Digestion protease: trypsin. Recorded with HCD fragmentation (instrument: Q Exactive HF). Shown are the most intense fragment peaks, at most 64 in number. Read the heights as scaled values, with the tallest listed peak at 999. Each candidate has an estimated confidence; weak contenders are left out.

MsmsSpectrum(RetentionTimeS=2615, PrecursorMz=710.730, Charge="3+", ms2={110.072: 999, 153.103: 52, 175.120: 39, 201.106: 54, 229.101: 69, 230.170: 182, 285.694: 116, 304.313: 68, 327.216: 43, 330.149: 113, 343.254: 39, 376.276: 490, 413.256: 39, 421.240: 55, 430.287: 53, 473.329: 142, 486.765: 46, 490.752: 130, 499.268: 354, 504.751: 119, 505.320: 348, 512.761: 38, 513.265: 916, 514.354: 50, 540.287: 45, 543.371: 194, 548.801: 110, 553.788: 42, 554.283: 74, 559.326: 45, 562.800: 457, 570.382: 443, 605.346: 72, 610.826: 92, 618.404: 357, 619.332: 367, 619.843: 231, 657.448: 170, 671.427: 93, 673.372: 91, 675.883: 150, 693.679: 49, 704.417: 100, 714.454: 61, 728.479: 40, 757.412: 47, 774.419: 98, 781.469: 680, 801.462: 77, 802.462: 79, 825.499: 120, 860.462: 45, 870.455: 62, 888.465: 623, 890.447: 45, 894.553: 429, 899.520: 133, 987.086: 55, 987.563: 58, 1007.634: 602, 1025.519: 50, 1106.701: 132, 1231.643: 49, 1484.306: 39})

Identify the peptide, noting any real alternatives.
(tmt)-ISLPGQM(ox)TGTPMTPPK(tmt)
Confidence: 0.99

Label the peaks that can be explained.
cleaved tag at 230.170, y3++ at 285.694, y4-H2O++ at 327.216, b1 at 343.254, y1 at 376.276, b2 at 430.287, y2 at 473.329, b3 at 543.371, y3 at 570.382, y4 at 671.427, y5 at 802.462, b6 at 825.499, y6 at 899.520, b10 at 1231.643
Another precursor seems to contribute: (tmt)-TEVNTNHVLIYIEK(tmt)/3 at m/z 711.08, with y2 at 505.320, b3 at 559.326, y3 at 618.404, b4 at 673.372, b5 at 774.419, y4 at 781.469, b6 at 888.465, y5 at 894.553, y6 at 1007.634, b7 at 1025.519, y7 at 1106.701